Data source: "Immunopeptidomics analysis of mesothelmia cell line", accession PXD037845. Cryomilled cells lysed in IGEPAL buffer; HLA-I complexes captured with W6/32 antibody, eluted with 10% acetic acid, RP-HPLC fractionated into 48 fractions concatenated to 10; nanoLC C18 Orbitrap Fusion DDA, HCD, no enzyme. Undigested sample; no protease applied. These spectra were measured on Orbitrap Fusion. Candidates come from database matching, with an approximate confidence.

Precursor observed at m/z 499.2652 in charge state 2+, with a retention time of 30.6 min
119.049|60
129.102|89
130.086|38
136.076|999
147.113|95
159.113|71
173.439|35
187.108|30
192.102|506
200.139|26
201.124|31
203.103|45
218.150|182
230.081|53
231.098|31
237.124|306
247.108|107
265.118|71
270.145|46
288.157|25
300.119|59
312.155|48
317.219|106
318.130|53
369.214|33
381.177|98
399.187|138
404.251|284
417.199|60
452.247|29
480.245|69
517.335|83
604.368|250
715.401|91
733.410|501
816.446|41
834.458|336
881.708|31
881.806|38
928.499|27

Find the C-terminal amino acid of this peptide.
Lysine [K].

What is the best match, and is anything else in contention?
1) YTESISVAK (very high, 99%)

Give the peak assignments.
- 129.102: y1-H2O
- 130.086: y1-NH3
- 136.076: immonium Y
- 147.113: y1
- 159.113: internal SV-CO
- 187.108: internal SV
- 200.139: y2-H2O
- 201.124: y2-NH3
- 203.103: internal TE-CO
- 218.150: y2
- 231.098: internal TE
- 237.124: a2
- 247.108: b2-H2O
- 265.118: b2
- 270.145: internal SIS-H2O
- 288.157: internal SIS
- 300.119: internal TES-H2O
- 317.219: y3
- 318.130: internal TES
- 404.251: y4
- 417.199: internal ESIS
- 517.335: y5
- 604.368: y6
- 715.401: y7-H2O
- 733.410: y7
- 816.446: y8-H2O
- 834.458: y8

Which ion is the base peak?
What appears at m/z 136.076 is immonium Y, namely the immonium ion of tyrosine.